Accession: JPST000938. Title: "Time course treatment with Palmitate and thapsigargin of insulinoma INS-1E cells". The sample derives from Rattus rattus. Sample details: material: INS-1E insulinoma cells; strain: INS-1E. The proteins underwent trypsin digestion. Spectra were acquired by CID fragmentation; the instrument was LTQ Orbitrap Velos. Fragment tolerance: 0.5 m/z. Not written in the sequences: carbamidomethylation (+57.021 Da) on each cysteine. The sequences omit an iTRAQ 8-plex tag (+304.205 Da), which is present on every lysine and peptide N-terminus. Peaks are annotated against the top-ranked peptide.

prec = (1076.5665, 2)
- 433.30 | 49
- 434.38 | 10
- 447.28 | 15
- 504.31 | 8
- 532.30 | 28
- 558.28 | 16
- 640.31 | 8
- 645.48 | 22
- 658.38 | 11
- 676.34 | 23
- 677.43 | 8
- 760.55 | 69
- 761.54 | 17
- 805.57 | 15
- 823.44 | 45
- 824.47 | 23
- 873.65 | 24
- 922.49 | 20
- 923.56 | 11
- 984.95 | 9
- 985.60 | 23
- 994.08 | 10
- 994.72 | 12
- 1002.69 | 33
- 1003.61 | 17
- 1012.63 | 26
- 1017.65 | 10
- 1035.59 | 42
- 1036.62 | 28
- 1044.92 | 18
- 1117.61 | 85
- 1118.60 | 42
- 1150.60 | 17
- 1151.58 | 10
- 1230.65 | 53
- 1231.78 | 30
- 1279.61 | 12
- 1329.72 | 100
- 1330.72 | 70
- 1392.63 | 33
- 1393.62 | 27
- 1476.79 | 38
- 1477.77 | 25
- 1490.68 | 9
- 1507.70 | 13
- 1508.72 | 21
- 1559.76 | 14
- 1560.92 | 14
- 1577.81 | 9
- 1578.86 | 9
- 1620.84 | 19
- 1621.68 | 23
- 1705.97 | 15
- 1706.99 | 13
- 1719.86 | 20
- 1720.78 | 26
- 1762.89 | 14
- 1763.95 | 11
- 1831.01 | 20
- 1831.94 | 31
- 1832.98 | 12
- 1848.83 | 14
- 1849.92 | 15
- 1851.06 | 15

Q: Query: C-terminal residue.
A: Phenylalanine, F.

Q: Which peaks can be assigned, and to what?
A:
m/z 433.30: b_1
m/z 434.38: b_1 isotope
m/z 447.28: y_4
m/z 504.31: a_2
m/z 532.30: b_2
m/z 558.28: y_5-NH3
m/z 640.31: y_11++
m/z 645.48: b_3
m/z 658.38: y_6-H2O
m/z 676.34: y_6
m/z 677.43: y_6 isotope
m/z 760.55: b_4
m/z 761.54: b_4 isotope
m/z 823.44: y_7
m/z 824.47: y_7 isotope
m/z 873.65: b_5
m/z 922.49: y_8
m/z 923.56: y_8 isotope
m/z 985.60: b_6-NH3
m/z 994.08: b_15++
m/z 1002.69: b_6
m/z 1003.61: b_6 isotope
m/z 1035.59: y_9
m/z 1036.62: y_9 isotope
m/z 1117.61: b_7
m/z 1118.60: b_7 isotope
m/z 1150.60: y_10
m/z 1151.58: y_10 isotope
m/z 1230.65: b_8
m/z 1231.78: b_8 isotope
m/z 1279.61: y_11
m/z 1329.72: b_9
m/z 1330.72: b_9 isotope
m/z 1392.63: y_12
m/z 1393.62: y_12 isotope
m/z 1476.79: b_10
m/z 1477.77: b_10 isotope
m/z 1490.68: y_13-NH3
m/z 1507.70: y_13
m/z 1559.76: b_11-H2O
m/z 1577.81: b_11
m/z 1578.86: b_11 isotope
m/z 1620.84: y_14
m/z 1621.68: y_14 isotope
m/z 1705.97: b_12
m/z 1706.99: b_12 isotope
m/z 1719.86: y_15
m/z 1720.78: y_15 isotope
m/z 1762.89: b_13
m/z 1763.95: b_13 isotope
m/z 1831.94: b_14-H2O

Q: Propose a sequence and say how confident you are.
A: QVLDLEDLVFTQGSHF [99%]